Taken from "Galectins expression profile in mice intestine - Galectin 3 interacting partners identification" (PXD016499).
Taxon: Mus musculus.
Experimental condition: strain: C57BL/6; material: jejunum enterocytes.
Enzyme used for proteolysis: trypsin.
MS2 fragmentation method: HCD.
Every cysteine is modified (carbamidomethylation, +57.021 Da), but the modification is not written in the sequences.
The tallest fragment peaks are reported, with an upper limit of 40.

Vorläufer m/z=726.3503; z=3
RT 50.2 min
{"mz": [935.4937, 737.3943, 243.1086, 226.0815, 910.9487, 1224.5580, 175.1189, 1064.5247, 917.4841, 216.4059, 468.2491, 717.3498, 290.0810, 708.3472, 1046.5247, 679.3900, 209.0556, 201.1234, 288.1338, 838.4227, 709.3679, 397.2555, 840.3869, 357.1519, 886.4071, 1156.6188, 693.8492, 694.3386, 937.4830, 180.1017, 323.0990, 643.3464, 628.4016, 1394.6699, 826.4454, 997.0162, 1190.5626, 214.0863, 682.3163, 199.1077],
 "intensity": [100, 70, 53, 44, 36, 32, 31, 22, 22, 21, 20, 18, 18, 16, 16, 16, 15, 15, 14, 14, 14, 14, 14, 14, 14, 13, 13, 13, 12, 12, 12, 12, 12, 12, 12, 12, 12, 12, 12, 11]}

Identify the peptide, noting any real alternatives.
NQNPDLTGLCEPTPQDHIK
Confidence: 0.99
Not ruled out: none

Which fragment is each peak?
397.2555 y3 +HIK, 737.3943 y6 +PQD, 935.4937 y8 +PT, 468.2491 y8^2, 1064.5247 y9 +E, 1224.5580 y10 +C, 1394.6699 y12 +GL, 910.9487 y16^2, 243.1086 b2 +NQ, 357.1519 b3 +N, 682.3163 b6 +PDL, 840.3869 b8 +TG, 917.4841 y8-18, 1046.5247 y9-18, 226.0815 b2-17, 199.1077 int(PT), 290.0810 int(CE)

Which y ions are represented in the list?
y3, y6, y8, y9, y10, y12 and y16.

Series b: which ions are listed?
b2, b3, b6 and b8.

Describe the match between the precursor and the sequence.
Taking 726.3479 as the calculated m/z, the error equals +3.3 ppm.